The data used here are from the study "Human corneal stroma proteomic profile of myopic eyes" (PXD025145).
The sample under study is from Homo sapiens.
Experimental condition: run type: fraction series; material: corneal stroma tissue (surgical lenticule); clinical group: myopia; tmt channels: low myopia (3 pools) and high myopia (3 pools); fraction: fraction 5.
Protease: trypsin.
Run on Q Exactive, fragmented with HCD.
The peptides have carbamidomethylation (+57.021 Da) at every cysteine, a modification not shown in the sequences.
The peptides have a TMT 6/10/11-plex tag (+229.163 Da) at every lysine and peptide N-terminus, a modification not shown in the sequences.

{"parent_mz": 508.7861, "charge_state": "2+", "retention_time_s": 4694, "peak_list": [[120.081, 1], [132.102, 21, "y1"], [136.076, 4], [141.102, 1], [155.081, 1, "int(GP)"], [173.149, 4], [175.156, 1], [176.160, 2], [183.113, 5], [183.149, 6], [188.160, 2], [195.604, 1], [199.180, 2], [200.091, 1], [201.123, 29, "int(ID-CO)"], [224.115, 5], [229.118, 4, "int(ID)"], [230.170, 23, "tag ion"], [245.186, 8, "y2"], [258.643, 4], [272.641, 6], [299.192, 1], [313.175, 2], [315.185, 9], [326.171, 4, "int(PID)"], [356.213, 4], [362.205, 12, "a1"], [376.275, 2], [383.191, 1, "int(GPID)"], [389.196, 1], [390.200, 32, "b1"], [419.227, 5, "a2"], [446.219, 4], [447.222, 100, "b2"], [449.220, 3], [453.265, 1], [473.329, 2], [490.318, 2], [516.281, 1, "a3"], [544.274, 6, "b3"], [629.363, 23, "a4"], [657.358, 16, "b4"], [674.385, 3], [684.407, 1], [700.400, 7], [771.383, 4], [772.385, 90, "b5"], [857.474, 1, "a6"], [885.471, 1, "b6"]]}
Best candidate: CGPIDLL
Match confidence: very high, 98%
Mods: only the fixed ones
Theoretical neutral mass: 1015.5575 Da
Precursor error: +0.1 ppm
Matched intensity: 81%
Backbone bonds with an ion: 6 of 6
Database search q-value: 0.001
Protein match: Collagen alpha-1(VI) chain (COL6A1, P12109)
Location: 611-617
Measured neutral mass: 1015.558 Da